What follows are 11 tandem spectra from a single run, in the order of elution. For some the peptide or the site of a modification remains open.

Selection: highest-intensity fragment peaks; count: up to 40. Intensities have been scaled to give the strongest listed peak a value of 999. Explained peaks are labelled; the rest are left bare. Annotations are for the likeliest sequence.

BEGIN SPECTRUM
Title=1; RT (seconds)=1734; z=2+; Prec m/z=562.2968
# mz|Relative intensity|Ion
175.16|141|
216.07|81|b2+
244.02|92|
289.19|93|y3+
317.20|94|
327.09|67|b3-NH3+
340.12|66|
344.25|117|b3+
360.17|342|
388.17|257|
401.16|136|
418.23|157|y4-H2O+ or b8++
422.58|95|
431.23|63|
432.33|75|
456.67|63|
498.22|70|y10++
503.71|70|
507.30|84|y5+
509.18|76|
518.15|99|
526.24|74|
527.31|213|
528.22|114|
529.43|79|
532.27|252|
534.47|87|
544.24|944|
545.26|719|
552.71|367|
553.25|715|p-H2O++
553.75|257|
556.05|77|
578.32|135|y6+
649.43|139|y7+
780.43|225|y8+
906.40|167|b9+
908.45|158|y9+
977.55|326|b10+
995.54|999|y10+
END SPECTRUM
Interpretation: KSQMAAAFAAK (very high, 99%)
Precursor error: -5.8 ppm; Species: Prymnesium parvum; Order not fixed by the main ion series: A7-F8

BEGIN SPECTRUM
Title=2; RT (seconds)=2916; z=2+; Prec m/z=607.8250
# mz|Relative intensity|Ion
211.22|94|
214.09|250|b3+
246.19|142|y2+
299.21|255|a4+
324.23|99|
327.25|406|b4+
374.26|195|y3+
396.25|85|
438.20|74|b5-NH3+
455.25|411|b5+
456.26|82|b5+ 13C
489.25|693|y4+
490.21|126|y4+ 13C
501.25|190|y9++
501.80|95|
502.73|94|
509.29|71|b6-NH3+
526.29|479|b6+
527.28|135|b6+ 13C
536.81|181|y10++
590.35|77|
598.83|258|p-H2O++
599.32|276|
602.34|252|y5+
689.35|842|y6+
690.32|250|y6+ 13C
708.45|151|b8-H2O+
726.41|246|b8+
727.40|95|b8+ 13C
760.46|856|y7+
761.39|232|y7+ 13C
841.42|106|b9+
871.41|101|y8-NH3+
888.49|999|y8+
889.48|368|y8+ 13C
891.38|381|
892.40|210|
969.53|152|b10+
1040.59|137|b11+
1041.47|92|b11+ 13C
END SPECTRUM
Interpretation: AAAIQASLDQAR (very high, 99%)
Precursor error: -5.0 ppm; Species: Prymnesium parvum; Order not fixed by the main ion series: none

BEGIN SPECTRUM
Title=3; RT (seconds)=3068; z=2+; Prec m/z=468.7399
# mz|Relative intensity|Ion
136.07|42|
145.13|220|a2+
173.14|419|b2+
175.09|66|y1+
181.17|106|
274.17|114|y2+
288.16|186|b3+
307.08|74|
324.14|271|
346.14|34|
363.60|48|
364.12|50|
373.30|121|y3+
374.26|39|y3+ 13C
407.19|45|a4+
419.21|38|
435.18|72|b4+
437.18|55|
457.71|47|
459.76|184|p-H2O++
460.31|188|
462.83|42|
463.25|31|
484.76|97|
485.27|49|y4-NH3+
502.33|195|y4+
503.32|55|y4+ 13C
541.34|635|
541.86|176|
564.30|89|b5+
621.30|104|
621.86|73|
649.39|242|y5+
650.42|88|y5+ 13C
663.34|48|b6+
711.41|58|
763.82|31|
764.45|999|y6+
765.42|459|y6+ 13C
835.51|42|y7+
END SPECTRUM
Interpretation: TADFEVVR (very high, 99%)
Precursor error: -6.4 ppm; Species: Prymnesium parvum; Order not fixed by the main ion series: none

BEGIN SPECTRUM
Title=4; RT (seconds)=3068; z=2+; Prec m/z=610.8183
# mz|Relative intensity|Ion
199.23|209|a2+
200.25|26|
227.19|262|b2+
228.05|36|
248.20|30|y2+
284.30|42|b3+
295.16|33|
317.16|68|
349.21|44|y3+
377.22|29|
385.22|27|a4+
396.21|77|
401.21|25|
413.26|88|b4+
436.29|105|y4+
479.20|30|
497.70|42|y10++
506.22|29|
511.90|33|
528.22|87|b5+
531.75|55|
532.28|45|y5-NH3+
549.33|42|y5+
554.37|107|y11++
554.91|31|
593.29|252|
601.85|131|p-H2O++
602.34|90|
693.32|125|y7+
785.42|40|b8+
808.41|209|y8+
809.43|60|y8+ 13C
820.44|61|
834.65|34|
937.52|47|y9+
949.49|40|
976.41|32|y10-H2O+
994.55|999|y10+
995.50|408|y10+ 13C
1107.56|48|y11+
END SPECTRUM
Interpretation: ILGEDGSLSTTK (very high, 99%)
Precursor error: -6.2 ppm; Species: Prymnesium parvum; Order not fixed by the main ion series: G6-S7, T11-K12

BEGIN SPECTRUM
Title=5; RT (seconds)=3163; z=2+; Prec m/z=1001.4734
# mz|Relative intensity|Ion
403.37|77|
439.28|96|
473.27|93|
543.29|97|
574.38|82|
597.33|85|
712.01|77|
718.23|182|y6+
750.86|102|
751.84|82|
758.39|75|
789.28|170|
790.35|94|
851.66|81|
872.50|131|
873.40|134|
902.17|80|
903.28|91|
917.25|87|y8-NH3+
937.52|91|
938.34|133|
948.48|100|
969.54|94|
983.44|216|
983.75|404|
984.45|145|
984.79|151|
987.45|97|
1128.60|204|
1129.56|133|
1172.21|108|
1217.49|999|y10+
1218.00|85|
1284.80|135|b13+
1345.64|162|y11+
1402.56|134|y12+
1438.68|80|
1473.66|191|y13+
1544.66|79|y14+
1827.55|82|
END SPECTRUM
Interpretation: AAESVAAGKPWTDTPESER (high, 90%)
Precursor error: -5.8 ppm; Species: Prymnesium parvum; Order not fixed by the main ion series: A1-V5, P10-D13, T14-R19

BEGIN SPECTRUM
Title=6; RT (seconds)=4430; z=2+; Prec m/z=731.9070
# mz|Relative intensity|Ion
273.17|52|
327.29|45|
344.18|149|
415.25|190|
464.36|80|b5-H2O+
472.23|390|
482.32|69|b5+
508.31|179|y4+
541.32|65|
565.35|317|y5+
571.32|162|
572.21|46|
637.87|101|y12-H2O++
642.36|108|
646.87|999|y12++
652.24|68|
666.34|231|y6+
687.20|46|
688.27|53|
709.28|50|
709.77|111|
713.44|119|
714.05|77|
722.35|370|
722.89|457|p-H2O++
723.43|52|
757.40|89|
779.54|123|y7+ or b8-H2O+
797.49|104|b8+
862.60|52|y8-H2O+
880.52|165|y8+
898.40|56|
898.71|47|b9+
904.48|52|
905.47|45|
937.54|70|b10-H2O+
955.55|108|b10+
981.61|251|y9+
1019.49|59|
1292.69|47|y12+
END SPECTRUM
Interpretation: VAPTITTLTGPTYK (very high, 99%)
Precursor error: -5.8 ppm; Species: Prymnesium parvum; Order not fixed by the main ion series: V1-A2, P3-I5, T7-L8, P11-K14

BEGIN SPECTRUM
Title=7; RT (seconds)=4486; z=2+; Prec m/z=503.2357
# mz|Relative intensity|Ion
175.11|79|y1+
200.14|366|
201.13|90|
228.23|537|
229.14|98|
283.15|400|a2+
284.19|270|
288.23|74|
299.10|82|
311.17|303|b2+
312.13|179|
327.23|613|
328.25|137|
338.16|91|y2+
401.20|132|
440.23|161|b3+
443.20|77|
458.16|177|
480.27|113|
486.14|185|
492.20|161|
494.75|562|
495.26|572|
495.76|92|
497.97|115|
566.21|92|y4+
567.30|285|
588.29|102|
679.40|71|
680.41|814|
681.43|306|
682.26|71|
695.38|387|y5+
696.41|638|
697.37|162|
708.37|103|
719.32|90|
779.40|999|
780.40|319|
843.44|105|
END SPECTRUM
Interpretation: YFEDLYR (high, 90%)
Precursor error: -3.5 ppm; Order not fixed by the main ion series: Y1-F2, D4-L5

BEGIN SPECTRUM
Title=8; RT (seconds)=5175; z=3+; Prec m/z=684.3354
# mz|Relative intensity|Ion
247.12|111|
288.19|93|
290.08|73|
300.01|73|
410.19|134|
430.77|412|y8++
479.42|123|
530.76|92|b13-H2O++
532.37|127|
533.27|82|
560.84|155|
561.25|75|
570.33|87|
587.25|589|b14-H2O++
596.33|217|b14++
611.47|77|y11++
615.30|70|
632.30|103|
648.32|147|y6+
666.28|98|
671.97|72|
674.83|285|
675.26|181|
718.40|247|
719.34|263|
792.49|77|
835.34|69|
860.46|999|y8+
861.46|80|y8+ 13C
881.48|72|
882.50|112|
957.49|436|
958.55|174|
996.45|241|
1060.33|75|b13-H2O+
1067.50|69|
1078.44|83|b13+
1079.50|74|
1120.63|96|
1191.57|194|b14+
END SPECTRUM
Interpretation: AGTGGPSAGSSFTLPDGTTITR (low, 60%); alternatively other (low, 40%)

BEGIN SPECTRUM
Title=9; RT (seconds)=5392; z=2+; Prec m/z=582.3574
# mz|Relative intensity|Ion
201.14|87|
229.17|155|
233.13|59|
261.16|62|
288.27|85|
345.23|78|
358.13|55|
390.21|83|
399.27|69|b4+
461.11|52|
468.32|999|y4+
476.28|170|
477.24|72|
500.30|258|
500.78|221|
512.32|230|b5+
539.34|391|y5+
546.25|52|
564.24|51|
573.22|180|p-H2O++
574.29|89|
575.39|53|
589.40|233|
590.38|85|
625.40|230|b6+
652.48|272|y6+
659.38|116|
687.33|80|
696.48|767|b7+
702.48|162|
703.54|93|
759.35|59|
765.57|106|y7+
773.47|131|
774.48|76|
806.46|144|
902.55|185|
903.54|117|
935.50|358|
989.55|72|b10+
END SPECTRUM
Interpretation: LGDLLLAPPVR (very high, 98%)
Precursor error: -6.1 ppm; Species: Prymnesium parvum; Order not fixed by the main ion series: L1-L4, P8-V10

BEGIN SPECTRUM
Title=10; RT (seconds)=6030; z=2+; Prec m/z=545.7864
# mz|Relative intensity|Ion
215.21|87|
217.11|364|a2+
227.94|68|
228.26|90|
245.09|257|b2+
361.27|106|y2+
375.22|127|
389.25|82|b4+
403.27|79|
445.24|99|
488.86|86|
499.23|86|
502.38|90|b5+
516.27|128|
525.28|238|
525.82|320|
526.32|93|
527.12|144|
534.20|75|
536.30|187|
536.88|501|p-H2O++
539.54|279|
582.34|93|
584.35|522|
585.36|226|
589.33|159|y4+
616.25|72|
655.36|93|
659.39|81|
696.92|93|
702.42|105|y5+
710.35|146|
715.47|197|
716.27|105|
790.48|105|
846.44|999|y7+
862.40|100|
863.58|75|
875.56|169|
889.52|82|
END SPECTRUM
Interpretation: MLGSLDLWR (high, 95%)
Precursor error: -5.4 ppm; Species: Prymnesium parvum; Order not fixed by the main ion series: M1-L2, G3-S4, D6-L7, W8-R9

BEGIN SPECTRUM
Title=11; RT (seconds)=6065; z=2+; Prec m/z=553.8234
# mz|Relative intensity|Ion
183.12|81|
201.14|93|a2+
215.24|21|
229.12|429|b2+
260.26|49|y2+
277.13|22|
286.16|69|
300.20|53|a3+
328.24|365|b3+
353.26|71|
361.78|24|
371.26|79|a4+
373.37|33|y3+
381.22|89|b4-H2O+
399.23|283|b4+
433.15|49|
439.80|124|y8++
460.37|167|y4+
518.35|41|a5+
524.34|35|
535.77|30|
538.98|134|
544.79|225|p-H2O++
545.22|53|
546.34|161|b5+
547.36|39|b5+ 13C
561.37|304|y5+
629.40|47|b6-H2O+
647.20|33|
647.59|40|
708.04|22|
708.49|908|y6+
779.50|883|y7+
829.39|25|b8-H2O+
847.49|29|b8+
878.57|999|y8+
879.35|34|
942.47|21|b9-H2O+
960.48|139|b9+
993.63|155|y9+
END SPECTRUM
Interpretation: IDVAFTSLLK (very high, 99%)
Precursor error: -5.5 ppm; Species: Prymnesium parvum; Order not fixed by the main ion series: none

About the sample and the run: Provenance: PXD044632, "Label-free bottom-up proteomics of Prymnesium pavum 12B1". Sample organism: Prymnesium parvum. Protein digestion was performed with trypsin. Instrument: Orbitrap Fusion; fragmentation: CID. MS2 resolution: low (0.5 m/z tolerance).